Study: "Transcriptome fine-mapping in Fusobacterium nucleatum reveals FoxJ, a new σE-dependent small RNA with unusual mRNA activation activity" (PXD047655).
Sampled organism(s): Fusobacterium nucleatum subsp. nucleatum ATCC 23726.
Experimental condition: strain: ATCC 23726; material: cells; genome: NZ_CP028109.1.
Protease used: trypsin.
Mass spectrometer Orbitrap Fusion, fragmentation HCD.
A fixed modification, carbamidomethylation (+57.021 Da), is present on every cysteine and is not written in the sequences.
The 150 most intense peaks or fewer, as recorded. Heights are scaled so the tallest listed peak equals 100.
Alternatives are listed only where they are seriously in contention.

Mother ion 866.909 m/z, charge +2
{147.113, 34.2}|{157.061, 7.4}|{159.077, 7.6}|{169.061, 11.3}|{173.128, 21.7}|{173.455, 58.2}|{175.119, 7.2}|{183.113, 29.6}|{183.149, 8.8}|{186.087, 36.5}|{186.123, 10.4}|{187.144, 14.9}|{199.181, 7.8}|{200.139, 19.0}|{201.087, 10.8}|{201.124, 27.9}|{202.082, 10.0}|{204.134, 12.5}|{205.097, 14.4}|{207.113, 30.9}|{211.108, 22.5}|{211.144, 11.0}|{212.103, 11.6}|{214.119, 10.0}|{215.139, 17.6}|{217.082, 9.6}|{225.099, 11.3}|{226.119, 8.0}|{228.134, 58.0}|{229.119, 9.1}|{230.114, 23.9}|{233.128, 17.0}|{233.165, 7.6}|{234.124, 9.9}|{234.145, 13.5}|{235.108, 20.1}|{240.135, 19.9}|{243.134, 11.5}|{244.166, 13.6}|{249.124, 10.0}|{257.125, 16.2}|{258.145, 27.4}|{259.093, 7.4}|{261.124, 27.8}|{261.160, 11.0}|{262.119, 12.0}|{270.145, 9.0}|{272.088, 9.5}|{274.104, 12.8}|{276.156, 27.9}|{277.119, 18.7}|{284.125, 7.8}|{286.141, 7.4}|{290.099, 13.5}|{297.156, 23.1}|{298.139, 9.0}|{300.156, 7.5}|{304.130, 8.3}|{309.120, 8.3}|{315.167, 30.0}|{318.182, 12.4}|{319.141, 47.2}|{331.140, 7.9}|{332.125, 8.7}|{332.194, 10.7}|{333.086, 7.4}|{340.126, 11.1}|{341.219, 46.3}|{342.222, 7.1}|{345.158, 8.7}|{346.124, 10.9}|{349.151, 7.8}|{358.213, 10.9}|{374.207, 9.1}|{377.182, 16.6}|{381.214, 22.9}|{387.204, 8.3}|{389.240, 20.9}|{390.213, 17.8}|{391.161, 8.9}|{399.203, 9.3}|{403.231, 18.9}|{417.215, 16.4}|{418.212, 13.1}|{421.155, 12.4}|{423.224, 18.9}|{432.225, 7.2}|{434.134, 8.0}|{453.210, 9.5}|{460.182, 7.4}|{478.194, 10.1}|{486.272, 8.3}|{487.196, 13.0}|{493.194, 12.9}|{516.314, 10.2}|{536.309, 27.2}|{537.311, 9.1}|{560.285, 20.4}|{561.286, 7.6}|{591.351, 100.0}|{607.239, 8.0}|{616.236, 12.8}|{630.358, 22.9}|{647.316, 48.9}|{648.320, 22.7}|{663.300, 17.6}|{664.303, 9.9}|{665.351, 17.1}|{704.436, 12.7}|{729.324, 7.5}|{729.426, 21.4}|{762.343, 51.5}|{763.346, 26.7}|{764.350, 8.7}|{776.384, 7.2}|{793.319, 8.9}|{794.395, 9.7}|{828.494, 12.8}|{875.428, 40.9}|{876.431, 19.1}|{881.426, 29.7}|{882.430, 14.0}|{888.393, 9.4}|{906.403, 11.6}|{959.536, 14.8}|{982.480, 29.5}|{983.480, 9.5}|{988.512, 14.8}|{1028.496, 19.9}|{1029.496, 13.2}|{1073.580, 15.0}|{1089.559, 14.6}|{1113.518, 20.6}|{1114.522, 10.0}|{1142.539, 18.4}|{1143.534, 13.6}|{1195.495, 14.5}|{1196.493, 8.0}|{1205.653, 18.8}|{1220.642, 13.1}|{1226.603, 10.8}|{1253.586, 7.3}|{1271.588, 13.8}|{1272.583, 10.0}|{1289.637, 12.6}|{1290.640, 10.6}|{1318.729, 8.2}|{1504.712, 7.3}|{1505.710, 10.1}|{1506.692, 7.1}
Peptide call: LNSFENFSEEFLEK [99%]
Modifications: none; Chemical formula: C79H113N17O27; Calculated monoisotopic mass: 1731.7992 Da; Explained intensity: 22%; Backbone bonds with an ion: 12 of 13; Source protein: DNA polymerase III, delta subunit (HMPREF0397_1593, D5REF8); Taxon: Fusobacterium nucleatum
Assignments: b2 = 228.134, y1 = 147.113, b3 = 315.167, y7 = 881.426, y2 = 276.156, y2-H2O = 258.145, y4 = 536.309, b3-H2O = 297.156, b2-NH3 = 211.108, y3 = 389.240, y8 = 1028.496, a2 = 200.139, y9 = 1142.539, y5 = 665.351, y7 M+1 = 882.430, y10 = 1271.588, y9 M+1 = 1143.534, y8 M+1 = 1029.496, internal FSEE = 493.194, internal SEE = 346.124, internal NSFE = 478.194, y10 M+1 = 1272.583, y6 = 794.395, y4 M+1 = 537.311, b3-NH3 = 298.139, internal FEN = 391.161, internal NSF-H2O = 331.140, internal NSF = 349.151, y6-H2O = 776.384